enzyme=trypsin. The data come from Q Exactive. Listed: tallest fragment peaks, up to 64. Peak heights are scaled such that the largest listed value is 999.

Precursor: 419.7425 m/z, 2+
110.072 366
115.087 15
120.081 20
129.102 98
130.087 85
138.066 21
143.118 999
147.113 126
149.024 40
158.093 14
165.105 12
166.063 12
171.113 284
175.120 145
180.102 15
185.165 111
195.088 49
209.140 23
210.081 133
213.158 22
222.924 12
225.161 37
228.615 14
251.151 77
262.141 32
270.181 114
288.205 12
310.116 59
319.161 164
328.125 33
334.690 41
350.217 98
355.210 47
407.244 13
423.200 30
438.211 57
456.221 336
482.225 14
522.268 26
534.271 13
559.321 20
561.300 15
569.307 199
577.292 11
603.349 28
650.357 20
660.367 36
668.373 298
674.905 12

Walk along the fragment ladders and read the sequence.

Precursor record: m/z 419.7425 | charge 2+ | neutral mass 837.470 Da.

y series from the C-terminal end, starting value H2O + H+ (19.018):
y1 147.113: +128.095 = K
y2 262.141: +115.028 = D
y3 319.161: +57.020 = G
y4 456.221: +137.060 = H
y5 569.307: +113.086 = L/I
y6 668.373: +99.066 = V
Gap between the last y ion and the whole peptide (MH+): 170.10 = a gap that may be A + V, or G + L/I (this step gives no order)

b fragments, read from the N-terminus, starting with one proton (1.007):
b2 171.113: +170.106 = a gap that may be A + V, or G + L/I (this step gives no order)
b3 270.181: +99.068 = V

The steps fix [170.106 Da]VLHGDK, where a mass stands for residues that they leave open. L = Leu or Ile.

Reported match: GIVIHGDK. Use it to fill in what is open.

Gap 170.106 -> GI (170.106)
Its calculated mass is 837.471 Da, and the precursor gives 837.470.

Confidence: 0.99
Ion assignments: 110.072: H immonium | 129.102: y1-H2O | 130.087: y1-NH3 | 143.118: a2 | 147.113: y1 | 171.113: b2 | 185.165: int IV-CO | 195.088: int HG | 213.158: int IV | 228.615: y4++ | 251.151: int IH | 262.141: y2 | 270.181: b3 | 310.116: int HGD | 319.161: y3 | 334.690: y6++ | 350.217: int VIH | 407.244: int VIHG | 423.200: int IHGD | 438.211: y4-H2O | 456.221: y4 | 569.307: y5 | 650.357: y6-H2O | 668.373: y6